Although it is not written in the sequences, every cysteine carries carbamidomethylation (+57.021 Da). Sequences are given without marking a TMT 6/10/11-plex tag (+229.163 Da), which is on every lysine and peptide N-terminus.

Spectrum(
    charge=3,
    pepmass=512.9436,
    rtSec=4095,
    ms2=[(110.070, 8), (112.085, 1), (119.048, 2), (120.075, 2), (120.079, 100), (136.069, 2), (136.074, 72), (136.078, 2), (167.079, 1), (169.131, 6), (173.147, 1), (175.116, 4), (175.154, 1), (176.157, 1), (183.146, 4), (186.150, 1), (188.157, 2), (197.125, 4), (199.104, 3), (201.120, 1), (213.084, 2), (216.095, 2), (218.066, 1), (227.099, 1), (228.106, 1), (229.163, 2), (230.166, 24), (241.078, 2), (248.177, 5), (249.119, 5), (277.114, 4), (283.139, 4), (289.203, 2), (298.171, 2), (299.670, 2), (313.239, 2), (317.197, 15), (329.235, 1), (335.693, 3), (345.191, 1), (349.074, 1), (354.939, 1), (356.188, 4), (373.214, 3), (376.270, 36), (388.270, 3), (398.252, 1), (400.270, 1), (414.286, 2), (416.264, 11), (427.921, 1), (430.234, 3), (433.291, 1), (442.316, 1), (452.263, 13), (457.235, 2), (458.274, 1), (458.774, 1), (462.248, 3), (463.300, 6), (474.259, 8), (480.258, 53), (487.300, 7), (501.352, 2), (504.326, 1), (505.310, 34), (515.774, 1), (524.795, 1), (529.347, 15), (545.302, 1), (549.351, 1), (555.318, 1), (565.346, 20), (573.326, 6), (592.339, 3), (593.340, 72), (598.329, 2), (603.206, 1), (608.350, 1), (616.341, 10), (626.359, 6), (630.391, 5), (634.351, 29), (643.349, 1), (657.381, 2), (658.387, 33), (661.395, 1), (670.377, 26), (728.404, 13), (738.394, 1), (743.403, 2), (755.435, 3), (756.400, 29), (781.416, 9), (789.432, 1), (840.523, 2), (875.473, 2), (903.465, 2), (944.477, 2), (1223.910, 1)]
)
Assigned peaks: 376.270: y1 | 505.310: y2 | 634.351: y3 | 781.416: y4 | 944.477: y5 | 317.197: b1 | 480.258: b2 | 593.340: b3 | 756.400: b4 | 903.465: b5 | 487.300: y2-H2O | 616.341: y3-H2O | 462.248: b2-H2O | 738.394: b4-H2O | 289.203: a1 | 452.263: a2 | 565.346: a3 | 728.404: a4 | 875.473: a5 | 249.119: internal FE-CO | 277.114: internal FE | 120.079: imm. F | 136.074: imm. Y | 230.166: cleaved tag
First choice: SYLYFEEK
Posterior probability: 99%
Could also be: none found
Modified residues: only the fixed ones | Chemical formula: C68[13C]8H111N11[15N]2O20 | Monoisotopic mass: 1535.8277 Da | Mass error: -12.2 ppm | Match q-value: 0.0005 | Source protein: Set1/Ash2 histone methyltransferase complex subunit ASH2 (Ash2l, Q91X20) | Protein positions: 511-518 | Taxon: Mus musculus

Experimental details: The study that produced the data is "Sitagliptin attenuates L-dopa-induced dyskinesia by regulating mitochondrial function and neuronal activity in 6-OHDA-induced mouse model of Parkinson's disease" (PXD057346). Organism of origin: Mus musculus. Conditions of this sample: run type: fraction series; material: striatum; mixed conditions: vehicle + L-dopa and sitagliptin + L-dopa; fraction: fraction 01. Digestion of the proteins employed trypsin. How were the spectra acquired? On Orbitrap Exploris 240, using HCD.